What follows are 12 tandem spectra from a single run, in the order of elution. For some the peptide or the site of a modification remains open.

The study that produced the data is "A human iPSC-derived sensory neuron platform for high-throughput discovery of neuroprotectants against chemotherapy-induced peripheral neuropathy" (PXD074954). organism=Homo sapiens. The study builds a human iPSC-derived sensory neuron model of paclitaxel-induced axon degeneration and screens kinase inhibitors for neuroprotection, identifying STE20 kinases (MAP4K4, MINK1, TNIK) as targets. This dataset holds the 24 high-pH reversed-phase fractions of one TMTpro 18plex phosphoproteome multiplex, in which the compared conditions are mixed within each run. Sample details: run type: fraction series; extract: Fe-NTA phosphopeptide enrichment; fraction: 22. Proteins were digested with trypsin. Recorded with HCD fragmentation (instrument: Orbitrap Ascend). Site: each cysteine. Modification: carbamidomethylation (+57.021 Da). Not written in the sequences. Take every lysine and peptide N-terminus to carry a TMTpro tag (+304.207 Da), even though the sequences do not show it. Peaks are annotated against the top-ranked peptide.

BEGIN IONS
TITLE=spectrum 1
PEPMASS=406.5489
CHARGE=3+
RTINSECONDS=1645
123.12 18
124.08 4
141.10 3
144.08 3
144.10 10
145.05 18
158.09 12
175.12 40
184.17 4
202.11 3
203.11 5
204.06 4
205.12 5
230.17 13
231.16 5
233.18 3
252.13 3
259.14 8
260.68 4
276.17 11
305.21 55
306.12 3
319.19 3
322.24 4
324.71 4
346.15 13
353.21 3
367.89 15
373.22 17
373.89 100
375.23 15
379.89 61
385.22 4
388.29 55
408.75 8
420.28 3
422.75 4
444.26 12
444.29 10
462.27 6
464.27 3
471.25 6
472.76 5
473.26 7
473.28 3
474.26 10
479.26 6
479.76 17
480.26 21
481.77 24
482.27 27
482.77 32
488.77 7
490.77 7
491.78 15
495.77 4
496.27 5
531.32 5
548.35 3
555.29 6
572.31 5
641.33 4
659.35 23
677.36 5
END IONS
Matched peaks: 158.09 = y1-NH3 | 175.12 = y1 | 231.16 = b1 2+ | 259.14 = y2-NH3 | 276.17 = y2 | 305.21 = intact tag | 373.22 = b4-H3PO4 2+ | 373.89 = parent-H3PO4 3+ | 375.23 = y3 | 422.75 = b5-H3PO4 2+ | 444.26 = y4-H3PO4 | 473.28 = b6-H3PO4 2+ | 531.32 = b2-NH3 | 548.35 = b2 | 572.31 = y5-H3PO4 | 659.35 = y6-H3PO4
Best hit: RSQS[Phospho]VTR (0.98)
Elemental formula: C40[13C]7H86N15[15N]2O18P
Calculated monoisotopic mass: 1216.6250 Da
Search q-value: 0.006
Precursor neutral mass: 1216.625 Da

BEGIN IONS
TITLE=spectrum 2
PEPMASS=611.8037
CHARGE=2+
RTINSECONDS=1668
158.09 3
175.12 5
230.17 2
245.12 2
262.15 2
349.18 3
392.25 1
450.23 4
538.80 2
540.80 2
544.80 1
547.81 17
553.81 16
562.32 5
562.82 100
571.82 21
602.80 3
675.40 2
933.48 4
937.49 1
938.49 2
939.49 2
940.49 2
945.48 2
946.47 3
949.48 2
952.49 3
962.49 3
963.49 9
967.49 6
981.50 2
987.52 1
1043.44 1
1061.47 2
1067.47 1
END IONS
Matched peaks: 158.09 = y1-NH3 | 175.12 = y1 | 245.12 = y2-NH3 | 262.15 = y2 | 349.18 = y3 | 392.25 = b1 | 450.23 = y4 | 562.32 = b3-H3PO4 | 562.82 = parent-H3PO4 2+ | 602.80 = parent-H2O 2+ | 675.40 = b4-H3PO4
Best hit: SS[Phospho]TLTSSR (0.55); or SST[Phospho]LTSSR (0.40)
The site of the modification is ambiguous.
Precursor neutral mass: 1221.593 Da

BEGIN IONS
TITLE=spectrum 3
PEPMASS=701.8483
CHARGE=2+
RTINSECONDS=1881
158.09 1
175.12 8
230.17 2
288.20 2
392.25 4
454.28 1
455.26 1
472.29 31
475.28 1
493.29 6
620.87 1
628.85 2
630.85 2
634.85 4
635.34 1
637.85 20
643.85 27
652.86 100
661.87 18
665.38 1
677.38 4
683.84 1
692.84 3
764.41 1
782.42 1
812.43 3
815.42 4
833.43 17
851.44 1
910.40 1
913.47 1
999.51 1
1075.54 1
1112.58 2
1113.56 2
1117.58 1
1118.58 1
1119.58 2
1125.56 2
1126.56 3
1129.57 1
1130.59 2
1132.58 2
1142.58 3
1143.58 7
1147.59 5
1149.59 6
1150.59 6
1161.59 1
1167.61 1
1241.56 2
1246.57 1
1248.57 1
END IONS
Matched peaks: 158.09 = y1-NH3 | 175.12 = y1 | 288.20 = y2 | 392.25 = b1 | 454.28 = y4-H2O | 455.26 = y4-NH3 | 472.29 = y4 | 475.28 = b2-H2O | 493.29 = b2 | 652.86 = parent-H3PO4 2+ | 677.38 = b4 | 692.84 = parent-H2O 2+ | 764.41 = b5 | 812.43 = y8-H3PO4 | 833.43 = b6-H3PO4 | 910.40 = y8 | 913.47 = y9-H3PO4
Best hit: STPSSS[Phospho]PSLR (0.98)
Elemental formula: C49[13C]7H97N14[15N]2O23P
Calculated monoisotopic mass: 1401.6826 Da
Precursor neutral mass: 1401.682 Da

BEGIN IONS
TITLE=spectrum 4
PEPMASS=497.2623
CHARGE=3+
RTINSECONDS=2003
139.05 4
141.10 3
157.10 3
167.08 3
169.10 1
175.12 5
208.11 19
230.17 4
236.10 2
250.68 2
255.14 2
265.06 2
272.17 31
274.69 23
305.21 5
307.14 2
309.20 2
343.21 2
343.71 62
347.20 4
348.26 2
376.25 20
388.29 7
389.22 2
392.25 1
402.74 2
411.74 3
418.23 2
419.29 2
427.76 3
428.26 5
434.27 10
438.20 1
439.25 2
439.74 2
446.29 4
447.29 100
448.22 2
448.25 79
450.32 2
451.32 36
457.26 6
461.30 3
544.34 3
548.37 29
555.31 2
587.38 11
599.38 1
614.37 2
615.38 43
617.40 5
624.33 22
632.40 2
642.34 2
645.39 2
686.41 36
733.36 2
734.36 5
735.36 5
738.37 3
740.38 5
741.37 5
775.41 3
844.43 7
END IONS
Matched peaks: 141.10 = AP-CO internal | 169.10 = AP internal | 274.69 = y2 2+ | 305.21 = intact tag | 309.20 = y3-H3PO4 2+ | 348.26 = a1 | 376.25 = b1 | 389.22 = y4-H3PO4 2+ | 419.29 = a2 | 438.20 = y4 2+ | 447.29 = b2 | 451.32 = y1 | 544.34 = b3 | 548.37 = y2 | 587.38 = a4 | 615.38 = b4 | 617.40 = y3-H3PO4 | 775.41 = b5 | 844.43 = b6-H3PO4
Best hit: AAPACS[Phospho]PK (0.99)
Elemental formula: C49[13C]14H107N12[15N]4O20PS
Calculated monoisotopic mass: 1488.7657 Da
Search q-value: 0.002
Precursor neutral mass: 1488.765 Da

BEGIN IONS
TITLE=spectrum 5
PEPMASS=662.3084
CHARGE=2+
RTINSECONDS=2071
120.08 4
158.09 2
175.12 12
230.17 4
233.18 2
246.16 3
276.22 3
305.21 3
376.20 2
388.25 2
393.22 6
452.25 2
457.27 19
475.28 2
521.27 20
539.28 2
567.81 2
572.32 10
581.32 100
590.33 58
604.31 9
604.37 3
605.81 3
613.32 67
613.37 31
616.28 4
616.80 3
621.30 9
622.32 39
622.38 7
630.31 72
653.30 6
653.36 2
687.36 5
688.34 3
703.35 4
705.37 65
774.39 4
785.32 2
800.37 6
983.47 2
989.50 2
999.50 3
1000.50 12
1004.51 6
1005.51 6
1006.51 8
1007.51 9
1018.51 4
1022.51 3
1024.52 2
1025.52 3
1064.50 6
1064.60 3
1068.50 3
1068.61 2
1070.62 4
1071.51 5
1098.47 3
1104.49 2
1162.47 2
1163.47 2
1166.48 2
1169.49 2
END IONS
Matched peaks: 120.08 = immonium F | 158.09 = y1-NH3 | 175.12 = y1 | 246.16 = y2 | 305.21 = intact tag | 376.20 = y3-NH3 | 393.22 = y3 | 452.25 = b1 | 521.27 = b2-H3PO4 | 613.32 = parent-H3PO4 2+ | 630.31 = parent-CH4SO 2+ | 653.30 = parent-H2O 2+ | 687.36 = y6-H2O | 688.34 = y6-NH3 | 705.37 = y6 | 774.39 = y7-H3PO4 | 785.32 = b4-H2O
Best hit: M[Oxidation]S[Phospho]PSQFAR (0.99)
Elemental formula: C47[13C]7H88N13[15N]2O19PS
Calculated monoisotopic mass: 1322.6015 Da
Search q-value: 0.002
Precursor neutral mass: 1322.602 Da

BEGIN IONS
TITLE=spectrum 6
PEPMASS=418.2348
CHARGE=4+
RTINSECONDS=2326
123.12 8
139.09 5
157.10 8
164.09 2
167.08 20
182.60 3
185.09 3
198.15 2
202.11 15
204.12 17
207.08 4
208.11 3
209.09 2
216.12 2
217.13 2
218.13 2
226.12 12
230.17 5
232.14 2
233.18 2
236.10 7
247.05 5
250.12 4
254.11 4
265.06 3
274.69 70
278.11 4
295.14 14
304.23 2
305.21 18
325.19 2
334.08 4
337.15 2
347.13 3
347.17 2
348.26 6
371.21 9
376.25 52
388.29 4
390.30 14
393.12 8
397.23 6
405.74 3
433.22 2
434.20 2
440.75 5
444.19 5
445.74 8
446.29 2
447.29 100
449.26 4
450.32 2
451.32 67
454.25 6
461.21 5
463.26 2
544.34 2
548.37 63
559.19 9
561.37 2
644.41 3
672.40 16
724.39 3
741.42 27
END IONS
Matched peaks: 157.10 = PS-CO internal | 167.08 = PS-H2O internal | 185.09 = PS internal | 226.12 = PQ internal | 247.05 = S[Phospho]P-H2O internal | 265.06 = S[Phospho]P internal | 274.69 = y2 2+ | 305.21 = intact tag | 348.26 = a1 | 376.25 = b1 | 393.12 = PQS[Phospho] internal | 447.29 = b2 | 451.32 = y1 | 544.34 = b3 | 548.37 = y2 | 644.41 = a4 | 672.40 = b4 | 741.42 = b5-H3PO4
Best hit: AAPQS[Phospho]PSVPK (0.98)
Elemental formula: C59[13C]14H123N14[15N]4O23P
Calculated monoisotopic mass: 1668.9097 Da
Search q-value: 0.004
Precursor neutral mass: 1668.910 Da

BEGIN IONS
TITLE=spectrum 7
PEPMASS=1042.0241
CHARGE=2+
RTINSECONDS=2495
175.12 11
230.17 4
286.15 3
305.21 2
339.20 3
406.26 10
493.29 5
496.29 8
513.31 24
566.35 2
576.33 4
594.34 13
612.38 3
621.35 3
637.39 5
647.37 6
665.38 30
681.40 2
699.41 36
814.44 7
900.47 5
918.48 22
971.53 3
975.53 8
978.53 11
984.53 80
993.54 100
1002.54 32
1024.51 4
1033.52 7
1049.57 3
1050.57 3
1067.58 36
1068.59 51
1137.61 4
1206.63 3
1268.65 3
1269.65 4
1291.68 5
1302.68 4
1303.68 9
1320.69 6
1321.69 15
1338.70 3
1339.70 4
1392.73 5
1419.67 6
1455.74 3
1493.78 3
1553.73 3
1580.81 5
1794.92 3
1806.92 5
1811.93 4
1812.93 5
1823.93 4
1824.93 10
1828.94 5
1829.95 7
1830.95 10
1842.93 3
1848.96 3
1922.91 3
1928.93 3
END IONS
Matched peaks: 175.12 = y1 | 286.15 = y2-NH3 | 305.21 = intact tag | 339.20 = PLQ internal | 406.26 = b1 | 493.29 = b2 | 496.29 = y4-NH3 | 513.31 = y4 | 566.35 = a3 | 576.33 = b3-H2O | 594.34 = b3 | 612.38 = y5 | 637.39 = a4 | 647.37 = b4-H2O | 665.38 = b4 | 681.40 = y6-H2O | 699.41 = y6 | 814.44 = y7 | 918.48 = b7-H3PO4 | 1049.57 = y10-H2O | 1050.57 = y10-H2O iso1 | 1067.58 = y10 | 1320.69 = y13-H3PO4
Best hit: TSTAPSS[Phospho]PGVDSVPLQR (0.85); or TSTAPS[Phospho]SPGVDSVPLQR (0.15)
The site of the modification is ambiguous.
Elemental formula: C79[13C]7H145N22[15N]2O33P
Calculated monoisotopic mass: 2082.0319 Da
Precursor neutral mass: 2082.034 Da

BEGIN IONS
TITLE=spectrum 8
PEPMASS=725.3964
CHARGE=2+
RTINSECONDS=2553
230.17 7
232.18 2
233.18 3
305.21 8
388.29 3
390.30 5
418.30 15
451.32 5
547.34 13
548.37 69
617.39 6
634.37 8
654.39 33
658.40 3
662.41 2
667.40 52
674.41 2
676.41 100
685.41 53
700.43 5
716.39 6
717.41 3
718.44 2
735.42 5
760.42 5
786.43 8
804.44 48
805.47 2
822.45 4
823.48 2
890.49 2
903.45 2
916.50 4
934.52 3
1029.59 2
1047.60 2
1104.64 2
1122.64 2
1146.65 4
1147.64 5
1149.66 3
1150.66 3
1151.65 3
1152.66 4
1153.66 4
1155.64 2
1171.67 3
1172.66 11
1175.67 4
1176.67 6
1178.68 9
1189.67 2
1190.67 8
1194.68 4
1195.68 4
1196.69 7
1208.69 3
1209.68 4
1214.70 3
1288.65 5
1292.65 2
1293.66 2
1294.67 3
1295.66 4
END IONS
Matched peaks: 305.21 = intact tag | 390.30 = a1 | 418.30 = b1 | 451.32 = y1 | 547.34 = b2 | 548.37 = y2 | 617.39 = y3-H3PO4 | 634.37 = b3 | 676.41 = parent-H3PO4 2+ | 716.39 = parent-H2O 2+ | 717.41 = b4-H2O | 718.44 = y4-H3PO4 | 735.42 = b4 | 804.44 = b5-H3PO4 | 805.47 = y5-H3PO4 | 903.45 = y5 | 934.52 = y6-H3PO4
Best hit: LESTS[Phospho]PK (0.99)
Elemental formula: C48[13C]14H107N10[15N]4O22P
Calculated monoisotopic mass: 1448.7773 Da
Precursor neutral mass: 1448.778 Da

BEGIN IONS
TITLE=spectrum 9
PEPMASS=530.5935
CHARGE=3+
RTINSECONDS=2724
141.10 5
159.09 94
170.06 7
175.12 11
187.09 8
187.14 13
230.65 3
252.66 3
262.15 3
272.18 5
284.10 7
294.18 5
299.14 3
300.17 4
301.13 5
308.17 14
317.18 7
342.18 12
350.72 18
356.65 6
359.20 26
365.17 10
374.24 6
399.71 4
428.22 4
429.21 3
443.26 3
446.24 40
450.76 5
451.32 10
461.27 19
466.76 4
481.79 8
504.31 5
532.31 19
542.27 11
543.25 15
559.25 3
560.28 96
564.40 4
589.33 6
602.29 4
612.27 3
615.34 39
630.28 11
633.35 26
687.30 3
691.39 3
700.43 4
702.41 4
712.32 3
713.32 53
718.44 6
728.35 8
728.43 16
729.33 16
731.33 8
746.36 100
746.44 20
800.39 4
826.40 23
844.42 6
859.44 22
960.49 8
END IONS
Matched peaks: 159.09 = immonium W | 175.12 = y1 | 262.15 = y2 | 272.18 = LW-CO internal | 299.14 = NSP internal | 300.17 = LW internal | 301.13 = WN internal | 342.18 = y3-NH3 | 359.20 = y3 | 365.17 = y6-NH3 2+ | 428.22 = y4-H2O | 429.21 = y4-NH3 | 446.24 = y4 | 461.27 = b2-H3PO4 | 532.31 = b3-H3PO4 | 542.27 = y5-H2O | 543.25 = y5-NH3 | 559.25 = b2 | 560.28 = y5 | 602.29 = a3 | 612.27 = b3-H2O | 630.28 = b3 | 633.35 = b4-H3PO4 | 713.32 = b4-H2O | 728.35 = y6-H2O | 729.33 = y6-NH3 | 731.33 = b4 | 746.36 = y6 | 746.44 = b5-H3PO4 | 826.40 = b5-H2O | 844.42 = b5 | 859.44 = y7 | 960.49 = y8
Best hit: S[Phospho]SATLWNSPSR (0.90); or SS[Phospho]ATLWNSPSR (0.10)
The site of the modification is ambiguous.
Elemental formula: C59[13C]7H106N17[15N]2O24P
Calculated monoisotopic mass: 1588.7571 Da
Precursor neutral mass: 1588.759 Da

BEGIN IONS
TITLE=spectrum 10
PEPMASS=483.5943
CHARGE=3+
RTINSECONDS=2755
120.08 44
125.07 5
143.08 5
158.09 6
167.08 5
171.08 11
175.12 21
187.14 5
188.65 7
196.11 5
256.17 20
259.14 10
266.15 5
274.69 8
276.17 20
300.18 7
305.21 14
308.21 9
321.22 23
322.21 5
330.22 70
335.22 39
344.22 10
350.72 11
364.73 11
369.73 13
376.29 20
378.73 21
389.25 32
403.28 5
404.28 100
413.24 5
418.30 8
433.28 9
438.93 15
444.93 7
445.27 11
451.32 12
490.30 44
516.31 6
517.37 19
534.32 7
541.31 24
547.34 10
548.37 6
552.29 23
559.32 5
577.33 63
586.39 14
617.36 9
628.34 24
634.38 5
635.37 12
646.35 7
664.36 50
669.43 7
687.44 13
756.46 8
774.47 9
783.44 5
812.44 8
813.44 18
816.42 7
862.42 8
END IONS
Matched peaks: 158.09 = y1-NH3 | 175.12 = y1 | 259.14 = y2-NH3 | 276.17 = y2 | 305.21 = intact tag | 376.29 = a1 | 389.25 = y3 | 404.28 = b1 | 490.30 = y4 | 517.37 = b2 | 559.32 = y5-H2O | 577.33 = y5 | 586.39 = b3-H3PO4 | 646.35 = y6-H2O | 664.36 = y6 | 687.44 = b4-H3PO4 | 774.47 = b5-H3PO4
Best hit: VLS[Phospho]TSSTLTR (0.90); or VLST[Phospho]SSTLTR (0.10)
The site of the modification is ambiguous.
Elemental formula: C52[13C]7H107N14[15N]2O23P
Calculated monoisotopic mass: 1447.7608 Da
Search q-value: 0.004
Precursor neutral mass: 1447.761 Da

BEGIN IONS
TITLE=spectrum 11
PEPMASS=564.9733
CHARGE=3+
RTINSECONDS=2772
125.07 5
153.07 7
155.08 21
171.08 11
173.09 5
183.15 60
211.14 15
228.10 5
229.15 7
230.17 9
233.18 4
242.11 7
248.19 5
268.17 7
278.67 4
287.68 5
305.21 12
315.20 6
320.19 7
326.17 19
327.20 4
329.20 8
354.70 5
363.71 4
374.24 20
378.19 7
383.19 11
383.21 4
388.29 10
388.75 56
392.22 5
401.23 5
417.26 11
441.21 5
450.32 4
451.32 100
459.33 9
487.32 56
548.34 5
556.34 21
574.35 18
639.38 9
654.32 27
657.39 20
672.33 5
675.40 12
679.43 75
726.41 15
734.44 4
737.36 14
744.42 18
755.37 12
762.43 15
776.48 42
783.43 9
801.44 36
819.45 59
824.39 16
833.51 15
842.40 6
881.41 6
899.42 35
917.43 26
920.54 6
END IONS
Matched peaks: 155.08 = GP internal | 183.15 = PL-CO internal | 211.14 = PL internal | 242.11 = SGP internal | 268.17 = GPL internal | 305.21 = intact tag | 326.17 = PLD internal | 383.19 = GPLD internal | 388.75 = y4 2+ | 417.26 = y5 2+ | 451.32 = y1 | 487.32 = b2-H3PO4 | 548.34 = y2-H2O | 574.35 = b3-H3PO4 | 654.32 = b3-H2O | 672.33 = b3 | 675.40 = b4-H3PO4 | 679.43 = y3 | 755.37 = b4-H2O | 762.43 = b5-H3PO4 | 776.48 = y4 | 819.45 = b6-H3PO4 | 833.51 = y5 | 842.40 = b5-H2O | 899.42 = b6-H2O | 917.43 = b6 | 920.54 = y6
Best hit: S[Phospho]ISTSGPLDK (0.99)
Elemental formula: C58[13C]14H124N13[15N]4O26P
Calculated monoisotopic mass: 1691.8992 Da
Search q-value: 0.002
Precursor neutral mass: 1691.898 Da

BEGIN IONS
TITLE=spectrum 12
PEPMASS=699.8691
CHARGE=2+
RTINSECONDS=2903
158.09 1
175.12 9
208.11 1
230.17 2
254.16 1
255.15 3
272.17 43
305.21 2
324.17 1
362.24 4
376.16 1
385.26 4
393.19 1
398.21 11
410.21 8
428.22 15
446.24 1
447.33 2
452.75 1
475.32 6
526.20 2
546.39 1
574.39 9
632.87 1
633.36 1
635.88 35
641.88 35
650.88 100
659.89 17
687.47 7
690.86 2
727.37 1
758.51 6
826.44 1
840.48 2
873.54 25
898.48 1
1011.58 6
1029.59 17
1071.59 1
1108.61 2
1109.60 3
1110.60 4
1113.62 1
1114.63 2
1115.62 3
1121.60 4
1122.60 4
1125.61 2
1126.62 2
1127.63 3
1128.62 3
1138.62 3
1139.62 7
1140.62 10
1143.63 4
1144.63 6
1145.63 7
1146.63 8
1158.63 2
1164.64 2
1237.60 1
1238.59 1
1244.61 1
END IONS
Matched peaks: 158.09 = y1-NH3 | 175.12 = y1 | 254.16 = y2-H2O | 255.15 = y2-NH3 | 272.17 = y2 | 305.21 = intact tag | 362.24 = b1 | 428.22 = y4-H3PO4 | 447.33 = a2 | 475.32 = b2 | 526.20 = y4 | 546.39 = a3 | 574.39 = b3 | 650.88 = parent-H3PO4 2+ | 687.47 = b4 | 690.86 = parent-H2O 2+ | 727.37 = y7-H3PO4 | 758.51 = b5 | 826.44 = y8-H3PO4 | 873.54 = b6 | 1029.59 = b8-H3PO4
Best hit: GLVLADSS[Phospho]PR (0.98)
Elemental formula: C51[13C]7H101N14[15N]2O21P
Calculated monoisotopic mass: 1397.7240 Da
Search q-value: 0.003
Precursor neutral mass: 1397.724 Da